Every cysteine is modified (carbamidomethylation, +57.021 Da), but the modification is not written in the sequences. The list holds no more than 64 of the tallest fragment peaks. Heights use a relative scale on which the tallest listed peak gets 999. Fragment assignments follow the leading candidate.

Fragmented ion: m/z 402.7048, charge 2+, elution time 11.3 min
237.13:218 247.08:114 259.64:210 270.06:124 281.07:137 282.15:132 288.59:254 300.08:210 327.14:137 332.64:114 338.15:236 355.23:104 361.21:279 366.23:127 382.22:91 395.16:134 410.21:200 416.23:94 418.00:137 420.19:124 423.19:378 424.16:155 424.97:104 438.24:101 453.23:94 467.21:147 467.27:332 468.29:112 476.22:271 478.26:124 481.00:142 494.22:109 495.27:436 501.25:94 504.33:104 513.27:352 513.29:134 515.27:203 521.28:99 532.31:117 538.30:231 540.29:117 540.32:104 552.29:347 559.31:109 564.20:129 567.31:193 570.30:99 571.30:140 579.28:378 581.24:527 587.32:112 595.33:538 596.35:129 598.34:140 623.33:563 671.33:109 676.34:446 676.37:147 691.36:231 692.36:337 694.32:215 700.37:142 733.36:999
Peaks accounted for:
- 423.19: y4
- 579.28: y5 +R
- 676.34: y6 +P
- 733.36: y7 +G
- 382.22: b4
- 623.33: b7 +PSG
- 595.33: a7
- 495.27: int(PRPSG)
Candidate peptides:
* AGPRPSGY (near certain)
Modified residues: none
Formula: C35H53N11O11
Share of listed intensity explained: 29%
Cleavages seen: 5 of 7
Source protein: PepSY domain-containing protein (BruAb2_0048, Q57A35)
Residues: 37-44
Organism: Brucella abortus
Neutral mass: 803.395 Da
Order not fixed by the main ion series: P5-G7

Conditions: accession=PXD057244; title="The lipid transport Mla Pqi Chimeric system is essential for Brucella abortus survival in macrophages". Organism of origin: Brucella abortus. Proteins were digested with trypsin. Acquired on timsTOF Pro.